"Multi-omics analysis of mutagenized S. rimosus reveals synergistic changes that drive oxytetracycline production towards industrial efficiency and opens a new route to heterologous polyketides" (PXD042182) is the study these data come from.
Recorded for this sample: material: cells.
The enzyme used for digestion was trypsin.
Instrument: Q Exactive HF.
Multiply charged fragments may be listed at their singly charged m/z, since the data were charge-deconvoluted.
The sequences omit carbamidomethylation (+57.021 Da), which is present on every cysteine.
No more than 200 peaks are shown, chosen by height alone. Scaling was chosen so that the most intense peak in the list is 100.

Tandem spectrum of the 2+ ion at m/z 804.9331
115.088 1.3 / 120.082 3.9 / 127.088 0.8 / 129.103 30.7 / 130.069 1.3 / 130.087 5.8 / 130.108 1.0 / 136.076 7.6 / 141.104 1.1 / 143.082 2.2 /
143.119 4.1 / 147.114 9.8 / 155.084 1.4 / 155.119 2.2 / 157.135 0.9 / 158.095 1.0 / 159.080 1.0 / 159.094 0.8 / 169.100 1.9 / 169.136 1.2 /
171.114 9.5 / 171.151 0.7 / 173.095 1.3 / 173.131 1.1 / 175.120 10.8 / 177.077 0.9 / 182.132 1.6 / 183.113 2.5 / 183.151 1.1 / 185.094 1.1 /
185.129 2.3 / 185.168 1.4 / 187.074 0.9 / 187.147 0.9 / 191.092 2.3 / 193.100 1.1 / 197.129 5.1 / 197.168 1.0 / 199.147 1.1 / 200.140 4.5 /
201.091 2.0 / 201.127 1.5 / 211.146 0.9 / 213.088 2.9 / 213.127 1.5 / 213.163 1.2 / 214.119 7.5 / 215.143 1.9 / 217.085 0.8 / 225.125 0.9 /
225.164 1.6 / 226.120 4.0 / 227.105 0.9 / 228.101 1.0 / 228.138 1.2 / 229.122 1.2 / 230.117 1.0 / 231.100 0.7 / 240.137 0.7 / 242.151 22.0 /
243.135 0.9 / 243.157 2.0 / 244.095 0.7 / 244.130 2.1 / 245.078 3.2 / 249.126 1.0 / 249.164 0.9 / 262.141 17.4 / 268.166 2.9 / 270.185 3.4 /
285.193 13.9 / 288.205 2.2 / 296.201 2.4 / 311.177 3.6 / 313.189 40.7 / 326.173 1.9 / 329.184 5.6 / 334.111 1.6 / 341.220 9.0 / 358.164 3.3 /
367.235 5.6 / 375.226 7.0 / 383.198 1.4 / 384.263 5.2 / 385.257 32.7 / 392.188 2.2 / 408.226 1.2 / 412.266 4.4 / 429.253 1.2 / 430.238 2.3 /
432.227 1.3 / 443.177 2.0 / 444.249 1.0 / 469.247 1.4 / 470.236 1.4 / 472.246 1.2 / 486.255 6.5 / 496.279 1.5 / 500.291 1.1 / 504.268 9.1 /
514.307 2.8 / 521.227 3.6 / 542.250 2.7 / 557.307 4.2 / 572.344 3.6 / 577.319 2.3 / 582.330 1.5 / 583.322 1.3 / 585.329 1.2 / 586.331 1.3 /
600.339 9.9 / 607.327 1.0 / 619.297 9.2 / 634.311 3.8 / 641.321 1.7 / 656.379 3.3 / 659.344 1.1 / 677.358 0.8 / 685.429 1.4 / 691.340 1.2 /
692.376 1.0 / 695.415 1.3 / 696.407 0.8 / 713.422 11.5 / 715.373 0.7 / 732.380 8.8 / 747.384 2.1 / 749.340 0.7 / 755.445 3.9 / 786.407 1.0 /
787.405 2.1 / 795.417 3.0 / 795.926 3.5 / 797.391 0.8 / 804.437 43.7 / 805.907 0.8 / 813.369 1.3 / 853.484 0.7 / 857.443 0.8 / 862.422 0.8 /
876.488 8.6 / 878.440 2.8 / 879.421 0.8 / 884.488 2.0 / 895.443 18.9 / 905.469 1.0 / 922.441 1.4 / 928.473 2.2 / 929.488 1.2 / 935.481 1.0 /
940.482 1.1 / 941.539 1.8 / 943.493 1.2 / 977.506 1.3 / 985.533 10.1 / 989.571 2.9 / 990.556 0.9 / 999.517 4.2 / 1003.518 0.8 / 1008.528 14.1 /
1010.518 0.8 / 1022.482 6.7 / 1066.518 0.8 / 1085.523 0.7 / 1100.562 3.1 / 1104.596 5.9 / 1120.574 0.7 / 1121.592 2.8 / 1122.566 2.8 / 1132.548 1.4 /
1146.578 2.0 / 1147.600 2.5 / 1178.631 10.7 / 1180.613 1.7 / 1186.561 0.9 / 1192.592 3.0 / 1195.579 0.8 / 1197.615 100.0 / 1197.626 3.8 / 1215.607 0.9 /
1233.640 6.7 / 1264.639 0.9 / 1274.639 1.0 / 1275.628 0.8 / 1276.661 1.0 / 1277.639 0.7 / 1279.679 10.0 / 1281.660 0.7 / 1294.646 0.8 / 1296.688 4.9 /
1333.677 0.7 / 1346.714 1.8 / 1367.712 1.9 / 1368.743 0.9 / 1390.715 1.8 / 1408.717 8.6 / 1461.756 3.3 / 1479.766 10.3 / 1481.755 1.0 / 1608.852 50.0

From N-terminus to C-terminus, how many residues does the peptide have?
16 residues in total.

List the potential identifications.
VAAAVPDTEVVGDPLR
Estimated probability: 0.99

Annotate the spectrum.
1197.62 y11, 313.19 b4, 385.26 y3, 242.15 b3, 285.19 a4, 175.12 y1, 985.53 y9, 171.11 b2, 214.12 internal-AAA, 1296.69 y12, 557.31 y5, 143.12 a2, 755.45 y7, 795.93 prec-H2O++, 656.38 y6, 1100.56 y10, 268.17 internal-AVP, 542.25 internal-PDTEV, 288.21 y2, 443.18 internal-PDTE, 884.49 y8, 243.16 b3 isotope, 1367.71 y13, 326.17 internal-DPL, 641.32 internal-PDTEVV, 158.10 y1-NH3, 935.48 b10-H2O
Further peaks fit a co-eluting peptide: KAETGIIYIDEIDK, 2+, precursor 804.43. Ions: 147.11 y1, 200.14 b2, 262.14 y2, 329.18 b3, 375.23 y3, 504.27 y4, 600.34 b6, 619.30 y5, 713.42 b7, 732.38 y6, 876.49 b8, 895.44 y7, 989.57 b9, 1008.53 y8, 1104.60 b10, 1178.63 y10, 1233.64 b11, 1279.68 y11, 1461.76 b13, 1479.77 y13